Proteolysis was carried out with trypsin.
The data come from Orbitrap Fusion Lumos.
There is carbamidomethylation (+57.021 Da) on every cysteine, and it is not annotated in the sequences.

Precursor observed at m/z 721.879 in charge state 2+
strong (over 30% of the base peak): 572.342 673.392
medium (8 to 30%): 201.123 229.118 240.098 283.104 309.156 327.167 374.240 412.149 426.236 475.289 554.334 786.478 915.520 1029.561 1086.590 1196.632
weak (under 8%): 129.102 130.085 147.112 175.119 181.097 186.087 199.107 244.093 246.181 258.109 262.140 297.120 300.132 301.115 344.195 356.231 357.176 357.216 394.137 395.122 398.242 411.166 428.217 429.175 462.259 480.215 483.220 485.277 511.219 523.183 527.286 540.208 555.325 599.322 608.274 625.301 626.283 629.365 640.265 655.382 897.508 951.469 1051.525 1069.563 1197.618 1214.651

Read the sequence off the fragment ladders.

Since the precursor at m/z 721.879 has charge 2+, its neutral mass is 1441.743 Da.

The y series goes from the C-terminus, and its starting value is water plus a proton (19.018):
y1 147.112: +128.094 = K
y2 246.181: +99.069 = V
y3 374.240: +128.059 = Q
y4 475.289: +101.049 = T
y5 572.342: +97.053 = P
y6 673.392: +101.050 = T
y7 786.478: +113.086 = L/I
y8 915.520: +129.042 = E
y9 1029.561: +114.041 = N
y10 1086.590: +57.029 = G
y11 1214.651: +128.061 = Q
How far from the last y ion to MH+? 228.10 = a gap consistent with D + L/I, or E + V, or M + P, or N + N

Reading from the N-terminal end, the b series starts at a proton (1.007):
b2 229.118: +228.111 = a gap consistent with D + L/I, or E + V, or M + P
b3 357.176: +128.058 = Q

So far the sequence reads <228.111>QGNELTPTQVK, with masses in place of the unread parts. L = Leu or Ile.

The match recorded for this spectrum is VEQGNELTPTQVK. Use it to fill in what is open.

228.111 = VE (calculated 228.111)
Peptide mass: 1441.741 Da (calculated).

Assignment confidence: 0.99
Labelled peaks:
- y1 +K, 147.112
- y2 +V, 246.181
- y3 +Q, 374.240
- y4 +T, 475.289
- y5 +P, 572.342
- y6 +T, 673.392
- y7 +L, 786.478
- y8 +E, 915.520
- y9 +N, 1029.561
- y10 +G, 1086.590
- y11 +Q, 1214.651
- b2 +VE, 229.118
- b3 +Q, 357.176
- y1-H2O, 129.102
- y1-NH3, 130.085
- y3-H2O, 356.231
- y3-NH3, 357.216
- y5-H2O, 554.334
- y6-H2O, 655.382
- y8-H2O, 897.508
- y10-NH3, 1069.563
- y11-H2O, 1196.632
- y11-NH3, 1197.618
- b5-NH3, 511.219
- b6-NH3, 640.265
- b10-H2O, 1051.525
- a2, 201.123
- int TP-H2O, 181.097
- int QG, 186.087
- int TP, 199.107
- int EQ-H2O, 240.098
- int NE, 244.093
- int EQ, 258.109
- int GNE-H2O, 283.104
- int QGN, 300.132
- int GNE, 301.115
- int PTQ-H2O, 309.156
- int PTQ, 327.167
- int PTQV, 426.236
- int TPTQ, 428.217
- int EQGN, 429.175